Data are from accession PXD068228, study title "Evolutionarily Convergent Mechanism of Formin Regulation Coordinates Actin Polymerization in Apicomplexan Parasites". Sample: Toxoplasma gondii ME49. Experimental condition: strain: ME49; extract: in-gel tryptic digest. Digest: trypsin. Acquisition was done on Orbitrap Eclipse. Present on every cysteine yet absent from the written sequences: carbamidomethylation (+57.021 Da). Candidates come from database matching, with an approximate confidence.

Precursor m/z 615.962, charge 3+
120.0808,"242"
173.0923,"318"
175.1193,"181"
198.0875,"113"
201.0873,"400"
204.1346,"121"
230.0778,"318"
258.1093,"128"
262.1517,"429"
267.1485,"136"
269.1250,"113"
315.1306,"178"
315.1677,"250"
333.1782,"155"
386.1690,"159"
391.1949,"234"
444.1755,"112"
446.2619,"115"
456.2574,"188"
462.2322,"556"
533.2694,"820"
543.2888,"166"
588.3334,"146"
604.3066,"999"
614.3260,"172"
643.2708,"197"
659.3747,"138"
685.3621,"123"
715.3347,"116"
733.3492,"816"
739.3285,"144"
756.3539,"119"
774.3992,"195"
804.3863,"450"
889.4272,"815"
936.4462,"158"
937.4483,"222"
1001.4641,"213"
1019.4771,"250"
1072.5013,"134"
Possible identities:
1) AENAQELAGGTAEAAAESR - 90%
Modifications: none
Chemical formula: C73H120N24O32
Monoisotopic mass: 1844.8500 Da
Matched intensity: 63%
Bonds covered: 14 of 18
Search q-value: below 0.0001
Protein: LETM1 family protein (TGME49_288400, S8EWP8)
Observed mass: 1844.864 Da
Residues the ladder does not order: A1-E2, Q5-E6, G9-T11
Assigned peaks: y1+ +R at 175.12, y2+ +S at 262.15, y3+ +E at 391.19, y4+ +A at 462.23, y5+ +A at 533.27, y6+ +A at 604.31, y7+ +E at 733.35, y8+ +A at 804.39, y11+ +GGT at 1019.48, b2+ +AE at 201.09, b3+ +N at 315.13, b4+ +A at 386.17, b6+ +QE at 643.27, b7+ +L at 756.35, y7-H2O+ at 715.33, y11-H2O+ at 1001.46, y12-H2O+ at 1072.50, b7-NH3+ at 739.33, a2+ at 173.09, internal QE at 258.11
Probably co-isolated: DGGIDDAAAIEGK, 2+, precursor 616.29. Ions: y2+ at 204.13, b3+ at 230.08, y3+ at 333.18, y4+ at 446.26, y6+ at 588.33, y7+ at 659.37, y8+ at 774.40, y9+ at 889.43